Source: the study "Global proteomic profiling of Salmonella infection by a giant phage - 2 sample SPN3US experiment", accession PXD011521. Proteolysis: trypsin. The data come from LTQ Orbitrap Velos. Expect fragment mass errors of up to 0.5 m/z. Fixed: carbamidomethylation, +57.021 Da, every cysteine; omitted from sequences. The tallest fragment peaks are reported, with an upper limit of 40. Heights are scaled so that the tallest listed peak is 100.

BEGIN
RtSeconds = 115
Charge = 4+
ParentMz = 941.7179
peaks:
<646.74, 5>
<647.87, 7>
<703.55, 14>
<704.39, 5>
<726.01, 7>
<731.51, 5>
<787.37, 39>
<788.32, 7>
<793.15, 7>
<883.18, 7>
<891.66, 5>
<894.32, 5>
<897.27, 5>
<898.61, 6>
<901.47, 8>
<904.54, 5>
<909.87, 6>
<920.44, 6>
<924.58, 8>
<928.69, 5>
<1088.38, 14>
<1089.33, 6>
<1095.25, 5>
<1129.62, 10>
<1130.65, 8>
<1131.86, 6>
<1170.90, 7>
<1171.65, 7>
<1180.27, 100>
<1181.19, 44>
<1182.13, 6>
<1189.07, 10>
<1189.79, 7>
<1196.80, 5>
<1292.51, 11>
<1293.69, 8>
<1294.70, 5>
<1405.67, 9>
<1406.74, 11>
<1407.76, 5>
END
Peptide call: GVQAM[Oxidation]LDAVIDYLPSPVDVPAIN[Ammonia-loss]GILDDGKDTPAER (speculative, 30%)
Neutral mass: 3762.842 Da
Annotated peaks: 1180.27 -> y23^2 | 787.37 -> y23^3 | 703.55 -> b13^2 | 1088.38 -> y21^2 | 1292.51 -> b12 | 1129.62 -> b11 | 1405.67 -> b13 | 1293.69 -> b12 isotope | 901.47 -> b9 | 1130.65 -> b11 isotope | 1189.79 -> b23^2 | 731.51 -> b7